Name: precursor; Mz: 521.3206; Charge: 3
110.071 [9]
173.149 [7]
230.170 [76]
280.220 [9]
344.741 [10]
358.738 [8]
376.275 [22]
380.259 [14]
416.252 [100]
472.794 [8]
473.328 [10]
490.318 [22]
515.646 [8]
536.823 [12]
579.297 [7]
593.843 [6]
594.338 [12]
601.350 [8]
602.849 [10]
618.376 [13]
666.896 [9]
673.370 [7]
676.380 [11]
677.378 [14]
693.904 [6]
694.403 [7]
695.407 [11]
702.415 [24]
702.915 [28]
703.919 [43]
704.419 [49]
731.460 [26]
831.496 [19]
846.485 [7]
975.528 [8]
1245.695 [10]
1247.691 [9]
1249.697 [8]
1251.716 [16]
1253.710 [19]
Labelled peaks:
| m/z | ion |
|---|---|
| 376.275 | y1 +K(tmt) |
| 490.318 | y2 +N |
| 618.376 | y3 +Q |
| 731.460 | y4 +L |
| 846.485 | y5 +D |
| 975.528 | y6 +E |
| 358.738 | b2++ +(tmt)-K(tmt)E |
| 831.496 | b3 +D |
| 416.252 | b3++ |
| 472.794 | b4++ +L |
| 536.823 | b5++ +Q |
| 593.843 | b6++ +N |
| 601.350 | y3-NH3 |
| 515.646 | prec-NH3+++ |
| 230.170 | intact tag |
First choice: (tmt)-K(tmt)EDLQNK(tmt) (prob. 0.99)
Modifications: a TMT 6/10/11-plex tag on the N-terminus, a TMT 6/10/11-plex tag on K1 and a TMT 6/10/11-plex tag on K7
Error: -2.8 ppm
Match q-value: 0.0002
Organism: Mus musculus
Observed mass: 1560.940 Da
Residues whose order the peaks leave open: none

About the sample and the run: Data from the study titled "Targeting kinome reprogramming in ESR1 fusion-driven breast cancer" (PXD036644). Species listed for the study: Homo sapiens and Mus musculus. Sample details: material: patient-derived xenograft tumor; clinical group: ER-positive breast cancer; fraction: 04. Peptides were produced with trypsin as the protease. Spectra were recorded on LTQ Orbitrap using HCD fragmentation.